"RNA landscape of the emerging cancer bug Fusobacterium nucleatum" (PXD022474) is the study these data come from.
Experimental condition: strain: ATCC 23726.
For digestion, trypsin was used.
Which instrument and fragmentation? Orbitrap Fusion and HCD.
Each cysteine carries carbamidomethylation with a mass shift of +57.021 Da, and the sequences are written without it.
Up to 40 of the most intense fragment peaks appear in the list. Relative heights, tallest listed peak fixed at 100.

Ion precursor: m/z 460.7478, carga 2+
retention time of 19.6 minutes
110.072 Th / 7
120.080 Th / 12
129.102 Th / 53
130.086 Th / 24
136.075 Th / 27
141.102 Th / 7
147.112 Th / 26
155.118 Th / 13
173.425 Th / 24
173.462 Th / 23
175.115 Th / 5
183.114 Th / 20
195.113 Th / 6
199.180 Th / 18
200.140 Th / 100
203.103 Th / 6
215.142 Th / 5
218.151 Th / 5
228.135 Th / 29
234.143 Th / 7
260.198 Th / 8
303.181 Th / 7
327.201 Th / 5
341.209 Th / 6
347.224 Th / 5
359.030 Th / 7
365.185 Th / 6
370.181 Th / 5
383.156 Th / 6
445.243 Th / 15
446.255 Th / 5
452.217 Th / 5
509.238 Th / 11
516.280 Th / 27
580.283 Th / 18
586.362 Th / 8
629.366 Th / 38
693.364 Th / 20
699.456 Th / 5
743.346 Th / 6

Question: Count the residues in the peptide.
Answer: Residues: 9.

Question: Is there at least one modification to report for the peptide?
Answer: Affirmative: oxidation on M7.

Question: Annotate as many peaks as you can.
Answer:
y1 147.112
y2 218.151
y3 365.185
y4 452.217
y5 509.238
y6 580.283
y7 693.364
b2 228.135
y1-H2O 129.102
y1-NH3 130.086
y5-CH4SO 445.243
y6-CH4SO 516.280
y7-CH4SO 629.366
a2 200.140

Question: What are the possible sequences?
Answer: NIIAGSM(ox)AK
Match confidence: 99%